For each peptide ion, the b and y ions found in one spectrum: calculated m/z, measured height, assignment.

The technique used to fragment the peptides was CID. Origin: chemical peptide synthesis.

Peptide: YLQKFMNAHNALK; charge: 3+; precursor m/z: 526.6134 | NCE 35
1045.52 | 0.05 (y9)
996.50 | 0.02 (b8)
925.46 | 0.02 (b7)
898.46 | 0.03 (y8)
811.42 | 0.04 (b6)
767.42 | 0.11 (y7)
716.36 | 0.35 (b12^2)
707.88 | 0.47 (y12^2)
680.38 | 0.05 (b5)
659.82 | 0.18 (b11^2)
653.37 | 0.10 (y6)
651.34 | 1.00 (y11^2)
624.30 | 0.06 (b10^2)
587.31 | 0.37 (y10^2)
582.34 | 0.19 (y5)
567.28 | 0.05 (b9^2)
498.75 | 0.13 (b8^2)
463.23 | 0.04 (b7^2)
449.73 | 0.05 (y8^2)
445.28 | 0.13 (y4)
406.21 | 0.03 (b6^2)
405.21 | 0.06 (b3)
384.21 | 0.05 (y7^2)
331.23 | 0.03 (y3)
327.19 | 0.05 (y6^2)
291.67 | 0.07 (y5^2)
277.15 | 0.18 (b2)
260.20 | 0.03 (y2)

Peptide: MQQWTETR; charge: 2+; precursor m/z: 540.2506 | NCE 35
948.45 | 0.05 (y7)
905.38 | 0.01 (b7)
820.39 | 1.00 (y6)
804.33 | 0.06 (b6)
692.34 | 0.48 (y5)
675.29 | 0.04 (b5)
574.24 | 0.09 (b4)
506.26 | 0.28 (y4)
474.73 | 0.08 (y7^2)
410.70 | 0.04 (y6^2)
405.21 | 0.10 (y3)
388.16 | 0.16 (b3)
276.17 | 0.13 (y2)
260.11 | 0.28 (b2)
175.12 | 0.02 (y1)

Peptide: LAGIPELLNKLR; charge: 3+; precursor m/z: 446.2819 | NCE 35
612.38 | 0.22 (y11^2)
576.86 | 1.00 (y10^2)
548.35 | 0.01 (y9^2)
491.81 | 0.40 (y8^2)
378.76 | 0.02 (y6^2)
355.23 | 0.04 (b4)
242.15 | 0.02 (b3)
185.13 | 0.07 (b2)

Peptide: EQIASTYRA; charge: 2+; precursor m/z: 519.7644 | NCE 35
781.42 | 0.31 (y7)
668.34 | 0.74 (y6)
630.31 | 0.01 (b6)
597.30 | 1.00 (y5)
529.26 | 0.01 (b5)
510.27 | 0.54 (y4)
475.24 | 0.11 (b8^2)
455.24 | 0.01 (y8^2)
442.23 | 0.04 (b4)
409.22 | 0.25 (y3)
391.21 | 0.10 (y7^2)
371.19 | 0.09 (b3)
258.11 | 0.09 (b2)
246.16 | 0.10 (y2)

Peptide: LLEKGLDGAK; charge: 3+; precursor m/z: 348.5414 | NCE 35
560.30 | 0.04 (y6)
465.77 | 0.56 (y9^2)
409.22 | 1.00 (y8^2)
390.20 | 0.03 (y4)
385.23 | 0.02 (b7^2)
327.71 | 0.02 (b6^2)
275.17 | 0.06 (y3)
227.18 | 0.20 (b2)

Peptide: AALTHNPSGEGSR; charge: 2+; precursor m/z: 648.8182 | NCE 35
1041.47 | 0.10 (y10)
978.46 | 0.07 (b10)
940.42 | 0.29 (y9)
803.36 | 0.59 (y8)
792.40 | 0.02 (b8)
689.32 | 1.00 (y7)
613.30 | 0.06 (y12^2)
608.32 | 0.45 (b6)
592.27 | 0.04 (y6)
577.78 | 0.22 (y11^2)
521.24 | 0.27 (y10^2)
505.24 | 0.04 (y5)
494.27 | 0.13 (b5)
470.72 | 0.24 (y9^2)
448.22 | 0.04 (y4)
357.21 | 0.03 (b4)
353.19 | 0.03 (b7^2)
319.17 | 0.07 (y3)
256.17 | 0.02 (b3)

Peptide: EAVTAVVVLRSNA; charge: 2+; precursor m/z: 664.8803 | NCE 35
1128.67 | 0.03 (y11)
1125.66 | 0.16 (b11)
1038.63 | 0.75 (b10)
1029.61 | 0.12 (y10)
928.56 | 0.17 (y9)
882.53 | 0.66 (b9)
857.52 | 0.31 (y8)
769.45 | 0.43 (b8)
758.45 | 0.54 (y7)
670.38 | 0.10 (b7)
659.38 | 0.17 (y6)
620.36 | 0.69 (b12^2)
600.36 | 0.15 (y12^2)
571.31 | 0.37 (b6)
564.84 | 0.09 (y11^2)
563.33 | 0.10 (b11^2)
560.32 | 0.46 (y5)
519.82 | 0.54 (b10^2)
515.31 | 0.03 (y10^2)
472.24 | 0.16 (b5)
464.78 | 0.01 (y9^2)
447.23 | 1.00 (y4)
429.26 | 0.06 (y8^2)
401.20 | 0.12 (b4)
330.20 | 0.01 (y6^2)
300.16 | 0.04 (b3)
291.13 | 0.19 (y3)
204.10 | 0.02 (y2)
201.09 | 0.02 (b2)

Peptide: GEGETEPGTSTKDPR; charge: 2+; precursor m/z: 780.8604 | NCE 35
1289.55 | 1.00 (b13)
1188.59 | 0.03 (y11)
1174.52 | 0.02 (b12)
1087.54 | 0.04 (y10)
958.50 | 0.54 (y9)
945.38 | 0.01 (b10)
861.44 | 0.02 (y8)
858.35 | 0.01 (b9)
804.42 | 0.01 (y7)
757.30 | 0.01 (b8)
703.37 | 0.03 (y6)
687.83 | 0.12 (y13^2)
659.32 | 0.01 (y12^2)
616.34 | 0.02 (y5)
603.23 | 0.04 (b6)
594.80 | 0.03 (y11^2)
479.75 | 0.02 (y9^2)
387.20 | 0.01 (y3)
272.17 | 0.46 (y2)

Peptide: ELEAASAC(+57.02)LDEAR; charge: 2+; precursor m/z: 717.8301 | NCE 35
1260.54 | 0.03 (b12)
1192.53 | 0.08 (y11)
1189.50 | 0.04 (b11)
1063.48 | 0.22 (y10)
1060.46 | 0.07 (b10)
992.45 | 0.39 (y9)
945.43 | 0.08 (b9)
921.41 | 1.00 (y8)
834.38 | 0.44 (y7)
832.35 | 0.03 (b8)
763.34 | 0.61 (y6)
672.32 | 0.11 (b7)
653.31 | 0.03 (y12^2)
603.31 | 0.17 (y5)
601.28 | 0.11 (b6)
596.77 | 0.15 (y11^2)
532.25 | 0.04 (y10^2)
514.25 | 0.18 (b5)
496.73 | 0.22 (y9^2)
490.23 | 0.23 (y4)
443.21 | 0.03 (b4)
375.20 | 0.11 (y3)
372.18 | 0.05 (b3)
246.16 | 0.06 (y2)
243.13 | 0.02 (b2)

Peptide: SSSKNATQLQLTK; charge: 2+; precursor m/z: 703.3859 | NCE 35
1259.66 | 0.10 (b12)
1231.70 | 0.03 (y11)
1158.61 | 0.14 (b11)
1144.67 | 0.05 (y10)
1045.53 | 0.15 (b10)
1016.57 | 1.00 (y9)
917.47 | 0.13 (b9)
902.53 | 0.52 (y8)
831.49 | 0.43 (y7)
804.38 | 0.09 (b8)
730.45 | 0.16 (y6)
676.33 | 0.26 (b7)
659.87 | 0.12 (y12^2)
630.33 | 0.11 (b12^2)
616.35 | 0.24 (y11^2)
602.39 | 0.20 (y5)
579.81 | 0.04 (b11^2)
575.28 | 0.19 (b6)
572.84 | 0.24 (y10^2)
523.27 | 0.05 (b10^2)
504.24 | 0.18 (b5)
489.30 | 0.18 (y4)
459.24 | 0.02 (b9^2)
416.25 | 0.02 (y7^2)
390.20 | 0.07 (b4)
361.24 | 0.17 (y3)
248.16 | 0.10 (y2)

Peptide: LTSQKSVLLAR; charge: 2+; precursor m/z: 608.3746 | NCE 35
1041.63 | 0.06 (b10)
1001.61 | 0.25 (y9)
970.59 | 0.08 (b9)
914.58 | 0.16 (y8)
857.51 | 0.06 (b8)
786.52 | 0.51 (y7)
744.43 | 0.06 (b7)
658.42 | 1.00 (y6)
645.36 | 0.04 (b6)
571.39 | 0.22 (y5)
558.32 | 0.12 (b5)
551.83 | 0.53 (y10^2)
501.31 | 0.92 (y9^2)
472.32 | 0.22 (y4)
457.79 | 0.04 (y8^2)
430.23 | 0.08 (b4)
393.76 | 0.08 (y7^2)
359.24 | 0.12 (y3)
246.16 | 0.06 (y2)
215.14 | 0.10 (b2)

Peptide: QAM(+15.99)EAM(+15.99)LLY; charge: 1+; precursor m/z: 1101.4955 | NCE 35
973.44 | 0.01 (y8)
920.42 | 1.00 (b8)
902.40 | 0.23 (y7)
807.34 | 0.30 (b7)
755.36 | 0.04 (y6)
694.25 | 0.07 (b6)
555.28 | 0.02 (y4)
547.22 | 0.04 (b5)